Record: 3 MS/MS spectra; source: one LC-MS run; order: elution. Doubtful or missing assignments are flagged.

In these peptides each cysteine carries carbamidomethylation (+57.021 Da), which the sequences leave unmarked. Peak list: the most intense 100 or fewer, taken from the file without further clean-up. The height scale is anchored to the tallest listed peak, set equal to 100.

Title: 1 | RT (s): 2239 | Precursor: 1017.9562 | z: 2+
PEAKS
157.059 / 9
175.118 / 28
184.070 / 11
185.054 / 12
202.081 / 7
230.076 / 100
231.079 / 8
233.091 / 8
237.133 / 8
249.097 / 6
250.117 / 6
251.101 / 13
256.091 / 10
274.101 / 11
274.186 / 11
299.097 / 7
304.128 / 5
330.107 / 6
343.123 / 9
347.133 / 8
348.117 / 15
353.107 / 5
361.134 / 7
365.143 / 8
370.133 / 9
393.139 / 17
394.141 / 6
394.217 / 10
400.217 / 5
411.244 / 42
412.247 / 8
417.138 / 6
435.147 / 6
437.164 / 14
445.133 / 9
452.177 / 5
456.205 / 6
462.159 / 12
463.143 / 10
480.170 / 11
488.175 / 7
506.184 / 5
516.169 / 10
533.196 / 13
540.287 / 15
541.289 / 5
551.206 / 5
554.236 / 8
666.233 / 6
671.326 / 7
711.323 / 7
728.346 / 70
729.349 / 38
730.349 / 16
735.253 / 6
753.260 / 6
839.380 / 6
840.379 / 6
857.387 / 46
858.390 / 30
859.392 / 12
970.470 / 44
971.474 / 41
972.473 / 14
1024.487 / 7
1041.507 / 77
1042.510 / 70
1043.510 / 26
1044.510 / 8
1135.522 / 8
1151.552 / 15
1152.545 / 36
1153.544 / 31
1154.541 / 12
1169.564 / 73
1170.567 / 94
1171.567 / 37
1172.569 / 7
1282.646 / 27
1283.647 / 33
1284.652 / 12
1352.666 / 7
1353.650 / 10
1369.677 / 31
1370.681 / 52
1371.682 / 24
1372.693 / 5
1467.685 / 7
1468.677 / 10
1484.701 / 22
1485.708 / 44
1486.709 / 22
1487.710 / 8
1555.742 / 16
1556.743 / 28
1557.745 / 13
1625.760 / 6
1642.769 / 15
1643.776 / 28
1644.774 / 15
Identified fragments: y1 +R = 175.118, y2 +V = 274.186, y3 +H = 411.244, y4 +E = 540.287, y5 +M = 671.326, y6 +G = 728.346, y7 +E = 857.387, y8 +L = 970.470, y9 +A = 1041.507, y10 +Q = 1169.564, y11 +I = 1282.646, y12 +S = 1369.677, y13 +D = 1484.701, y14 +A = 1555.742, y15 +S = 1642.769, b2 +NN[Deamidated] = 230.076, b3 +Y = 393.139, b4 +S = 480.170, b5 +A = 551.206, b6 +D = 666.233, b7 +S = 753.260, y3-17 = 394.217, y6-17 = 711.323, y7-18 = 839.380, y9-17 = 1024.487, y10-18 = 1151.552, y10-17 = 1152.545, y12-17 = 1352.666, y13-17 = 1467.685, y15-17 = 1625.760, b4-18 = 462.159, b4-17 = 463.143, b5-18 = 533.196, b7-18 = 735.253, a2 = 202.081, a3 = 365.143, a4 = 452.177, internal YS-18 = 233.091, internal HV = 237.133, internal YS = 251.101, internal SAD-18 = 256.091, internal SAD = 274.101, internal SADS = 361.134, internal SIQA = 400.217, internal N[Deamidated]YSA = 437.164, b2 isotope = 231.079, b3 isotope = 394.141, y3 isotope = 412.247, y4 isotope = 541.289, y6 isotope = 729.349, y6 2nd isotope = 730.349, y7-18 isotope = 840.379, y7 isotope = 858.390, y7 2nd isotope = 859.392, y8 isotope = 971.474, y8 2nd isotope = 972.473, y9 isotope = 1042.510, y9 2nd isotope = 1043.510, y9 3rd isotope = 1044.510, y10-17 isotope = 1153.544, y10-17 2nd isotope = 1154.541, y10 isotope = 1170.567, y10 2nd isotope = 1171.567, y10 3rd isotope = 1172.569, y11 isotope = 1283.647, y11 2nd isotope = 1284.652, y12 isotope = 1370.681, y12 2nd isotope = 1371.682, y12 3rd isotope = 1372.693, y13-17 isotope = 1468.677, y14 isotope = 1556.743, y14 2nd isotope = 1557.745, y15 isotope = 1643.776, y15 2nd isotope = 1644.774
Candidates, best first:
  NN[Deamidated]YSADSIQALEGMEHVR: 0.75
  N[Deamidated]NYSADSIQALEGMEHVR: 0.25
These differ only in where the modification sits.

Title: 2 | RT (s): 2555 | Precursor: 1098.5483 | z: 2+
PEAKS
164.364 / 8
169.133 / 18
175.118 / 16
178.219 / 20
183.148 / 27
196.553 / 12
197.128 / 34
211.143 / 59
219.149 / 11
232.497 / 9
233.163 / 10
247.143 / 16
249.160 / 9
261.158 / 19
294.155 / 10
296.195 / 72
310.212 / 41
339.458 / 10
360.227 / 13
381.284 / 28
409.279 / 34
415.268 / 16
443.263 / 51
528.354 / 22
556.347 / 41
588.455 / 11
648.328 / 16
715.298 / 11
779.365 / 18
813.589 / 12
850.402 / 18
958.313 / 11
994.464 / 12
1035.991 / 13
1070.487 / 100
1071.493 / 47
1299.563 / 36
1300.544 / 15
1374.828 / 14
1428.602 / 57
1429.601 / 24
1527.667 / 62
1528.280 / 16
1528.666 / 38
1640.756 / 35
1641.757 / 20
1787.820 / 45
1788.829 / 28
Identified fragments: y1 +R = 175.118, y6 = 648.328, y7 +M = 779.365, y8 +A = 850.402, y10 +GY = 1070.487, y12 +NN[Deamidated] = 1299.563, y13 +E = 1428.602, y14 +V = 1527.667, y15 +I = 1640.756, y16 +F = 1787.820, b2 +LP = 211.143, b3 +V = 310.212, b4 +V = 409.279, b5 +F = 556.347, a2 = 183.148, a4 = 381.284, a5 = 528.354, internal PV-28 = 169.133, internal PV = 197.128, internal VF-28 = 219.149, internal FI-28 = 233.163, internal VF = 247.143, internal FI = 261.158, internal PVV = 296.195, internal VFI = 360.227, internal PVVF = 443.263, y10 isotope = 1071.493, y13 isotope = 1429.601, y14 isotope = 1528.666, y15 isotope = 1641.757, y16 isotope = 1788.829
Candidates, best first:
  LPVVFIVENN[Deamidated]GYAMGTSVER: 0.95
Modified residues: deamidation on N10; Molecular formula: C98H154N24O31S

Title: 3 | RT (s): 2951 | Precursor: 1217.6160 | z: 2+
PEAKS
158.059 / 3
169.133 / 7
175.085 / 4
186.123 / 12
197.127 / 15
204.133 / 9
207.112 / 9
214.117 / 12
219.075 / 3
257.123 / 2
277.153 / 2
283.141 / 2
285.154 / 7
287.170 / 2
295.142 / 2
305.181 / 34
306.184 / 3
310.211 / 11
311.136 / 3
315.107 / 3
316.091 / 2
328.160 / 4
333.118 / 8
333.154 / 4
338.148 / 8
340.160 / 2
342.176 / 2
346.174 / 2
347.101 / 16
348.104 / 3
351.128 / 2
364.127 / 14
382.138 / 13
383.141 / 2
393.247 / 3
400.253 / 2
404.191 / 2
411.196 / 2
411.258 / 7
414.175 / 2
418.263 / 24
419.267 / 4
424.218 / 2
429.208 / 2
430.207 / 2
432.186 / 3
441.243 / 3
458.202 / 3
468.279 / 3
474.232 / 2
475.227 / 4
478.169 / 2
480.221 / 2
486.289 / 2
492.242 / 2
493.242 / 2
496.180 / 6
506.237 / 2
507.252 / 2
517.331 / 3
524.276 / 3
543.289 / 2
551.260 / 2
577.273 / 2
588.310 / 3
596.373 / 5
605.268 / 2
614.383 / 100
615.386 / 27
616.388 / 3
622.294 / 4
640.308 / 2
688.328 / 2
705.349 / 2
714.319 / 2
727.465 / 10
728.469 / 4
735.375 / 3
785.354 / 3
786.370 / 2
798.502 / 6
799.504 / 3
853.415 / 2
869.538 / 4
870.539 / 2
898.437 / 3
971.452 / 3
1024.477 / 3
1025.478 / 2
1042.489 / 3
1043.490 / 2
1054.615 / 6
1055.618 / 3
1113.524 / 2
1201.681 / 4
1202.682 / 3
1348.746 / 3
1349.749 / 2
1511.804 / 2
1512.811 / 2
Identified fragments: y2 +GK = 204.133, y3 +T = 305.181, y4 +I = 418.263, y5 +V = 517.331, y6 +P = 614.383, y7 +I = 727.465, y8 +A = 798.502, y9 +A = 869.538, y11 +GQ = 1054.615, y12 +F = 1201.681, y13 +F = 1348.746, y14 +Y = 1511.804, b2 +YW[Dioxidation] = 382.138, b3 +N = 496.180, y2-18 = 186.123, y3-18 = 287.170, y4-18 = 400.253, y6-18 = 596.373, b2-18 = 364.127, b3-18 = 478.169, internal PV-28 = 169.133, internal PV = 197.127, internal NV = 214.117, internal GQA = 257.123, internal LY = 277.153, internal YF-28 = 283.141, internal NVA = 285.154, internal FF = 295.142, internal IPV = 310.211, internal YF = 311.136, internal GQAA = 328.160, internal W[Dioxidation]N = 333.118, internal FGQ = 333.154, internal NVAG = 342.176, internal FGQA = 404.191, internal PVIT = 411.258, internal LYF = 424.218, internal W[Dioxidation]NV = 432.186, internal YFF = 458.202, internal PVITG = 468.279, internal FFGQ = 480.221, y3 isotope = 306.184, b2 isotope = 383.141, y4 isotope = 419.267, y6 isotope = 615.386, y6 2nd isotope = 616.388, y7 isotope = 728.469, y8 isotope = 799.504, y9 isotope = 870.539, y11 isotope = 1055.618, y12 isotope = 1202.682, y13 isotope = 1349.749, y14 isotope = 1512.811
Candidates, best first:
  YW[Dioxidation]NVAGSLYFFGQAAIPVITGK: 0.90
Modified residues: dioxidation on W2; Molecular formula: C117H168N26O31

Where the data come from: Organism(s): Flavobacterium johnsoniae UW101. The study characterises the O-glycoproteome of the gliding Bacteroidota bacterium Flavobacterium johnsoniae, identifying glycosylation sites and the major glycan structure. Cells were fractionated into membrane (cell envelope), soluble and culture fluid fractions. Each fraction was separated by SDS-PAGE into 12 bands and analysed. The sample: strain: UW101; material: soluble fraction; extract: SDS-PAGE gel bands, trypsin digest. For digestion, trypsin was used. The data come from Orbitrap Fusion Lumos.